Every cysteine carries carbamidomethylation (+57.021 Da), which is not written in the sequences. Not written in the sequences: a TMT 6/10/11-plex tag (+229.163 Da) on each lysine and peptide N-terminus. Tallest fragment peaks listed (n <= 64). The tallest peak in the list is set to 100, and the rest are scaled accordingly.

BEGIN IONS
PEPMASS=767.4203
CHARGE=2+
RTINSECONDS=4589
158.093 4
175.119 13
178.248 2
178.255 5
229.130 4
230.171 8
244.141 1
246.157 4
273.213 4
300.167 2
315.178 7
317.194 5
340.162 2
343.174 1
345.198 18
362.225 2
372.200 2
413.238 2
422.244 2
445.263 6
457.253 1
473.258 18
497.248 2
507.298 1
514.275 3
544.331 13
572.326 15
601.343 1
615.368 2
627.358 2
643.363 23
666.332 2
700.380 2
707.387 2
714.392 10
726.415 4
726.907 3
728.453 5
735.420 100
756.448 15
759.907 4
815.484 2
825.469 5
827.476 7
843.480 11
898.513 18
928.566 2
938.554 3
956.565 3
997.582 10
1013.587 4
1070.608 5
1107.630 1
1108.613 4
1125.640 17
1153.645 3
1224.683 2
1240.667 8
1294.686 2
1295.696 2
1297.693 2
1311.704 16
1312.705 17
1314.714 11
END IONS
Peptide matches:
* DQVAISLGGM[Oxidation]AAR (0.99)
PTMs: oxidation on M10 | Share of listed intensity explained: 76% | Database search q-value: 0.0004 | Source protein: Nitrite and sulphite reductase 4Fe-4S region (Dhaf_0868, B8FX45) | Stretches of unproven order: none
Fragment assignments: y1 175.119 | y2 246.157 | y3 317.194 | b1 345.198 | b2 473.258 | b3 572.326 | b4 643.363 | b5 756.448 | b6 843.480 | b7 956.565 | b8 1013.587 | b9 1070.608 | y1-NH3 158.093 | y2-NH3 229.130 | y3-NH3 300.167 | y5-CH4SO 457.253 | y6-CH4SO 514.275 | y7-CH4SO 627.358 | y8-CH4SO 714.392 | y9-CH4SO 827.476 | y10-CH4SO 898.513 | y11-CH4SO 997.582 | y12-CH4SO 1125.640 | b6-H2O 825.469 | b7-H2O 938.554 | b10-CH4SO 1153.645 | b11-CH4SO 1224.683 | a2 445.263 | a3 544.331 | a4 615.368 | a5 728.453 | a6 815.484 | a7 928.566 | precursor-CH4SO++ 735.420 | tag ion 230.171

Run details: Sampled organism(s): Desulfitobacterium hafniense DCB-2. The sample: strain: DCB-2; material: cells; extract: OFF-Gel peptide fraction; fraction: 04. Proteins were digested with trypsin. How were the spectra acquired? On Orbitrap Fusion Lumos, using HCD.